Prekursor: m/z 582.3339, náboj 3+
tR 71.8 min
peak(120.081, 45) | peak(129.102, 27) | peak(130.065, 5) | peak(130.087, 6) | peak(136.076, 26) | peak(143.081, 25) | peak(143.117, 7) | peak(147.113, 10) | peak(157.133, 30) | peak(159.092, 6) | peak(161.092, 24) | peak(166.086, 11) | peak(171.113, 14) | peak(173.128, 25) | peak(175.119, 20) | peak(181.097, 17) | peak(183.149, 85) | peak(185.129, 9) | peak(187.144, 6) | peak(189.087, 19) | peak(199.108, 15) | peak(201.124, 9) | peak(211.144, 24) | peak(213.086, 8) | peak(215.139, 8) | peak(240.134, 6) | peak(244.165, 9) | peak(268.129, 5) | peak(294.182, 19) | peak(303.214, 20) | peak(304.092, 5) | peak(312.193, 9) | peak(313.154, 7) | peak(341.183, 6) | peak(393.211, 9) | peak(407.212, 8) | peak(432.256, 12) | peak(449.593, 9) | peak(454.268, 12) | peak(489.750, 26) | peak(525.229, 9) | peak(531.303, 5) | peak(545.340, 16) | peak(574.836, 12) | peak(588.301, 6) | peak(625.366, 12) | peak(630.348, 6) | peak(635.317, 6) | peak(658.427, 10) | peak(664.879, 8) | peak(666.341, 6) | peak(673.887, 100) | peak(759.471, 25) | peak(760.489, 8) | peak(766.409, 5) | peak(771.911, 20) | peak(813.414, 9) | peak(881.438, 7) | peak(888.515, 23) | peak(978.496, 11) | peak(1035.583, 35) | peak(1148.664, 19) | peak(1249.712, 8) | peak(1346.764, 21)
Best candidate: STPIPTLFETLIQ[Deamidated]KR [99%]
PTMs: deamidation on Q13; Elemental formula: C80H133N19O24; Calculated mass: 1743.9771 Da; Intensity explained: 62%; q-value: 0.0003; Measured neutral mass: 1743.980 Da
Fragment assignments: 673.887 is y11^2 | 183.149 is internal PI-CO | 120.081 is imm F | 1035.583 is y8 | 759.471 is y6 | 211.144 is internal PI | 161.092 is a2 | 888.515 is y7 | 1346.764 is y11 | 303.214 is y2 | 175.119 is y1 | 189.087 is b2 | 1148.664 is y9 | 294.182 is internal TPI-H2O | 181.097 is internal TP-H2O | 545.340 is y4 | 199.108 is internal TP | 171.113 is internal TP-CO | 625.366 is y10^2 | 432.256 is y3 | 574.836 is y9^2 | 658.427 is y5 | 312.193 is internal TPI | 1249.712 is y10 | 664.879 is y11-H2O^2 | 215.139 is internal TL | 187.144 is internal TL-CO | 588.301 is internal PTLFE | 268.129 is b3-H2O

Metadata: The sample analysed here came from Maribacter sp. MAR_2009_72. Sample details: strain: MAR_2009_72 (DSM 29384); material: cells; medium: HaHa_100V with 0.3 g/L casamino acids; treatment: galactose; dose: 2 g/L; time: harvest at OD600 0.25. Digestion: trypsin. Mass spectrometer: Q Exactive HF. Fragmentation method: HCD.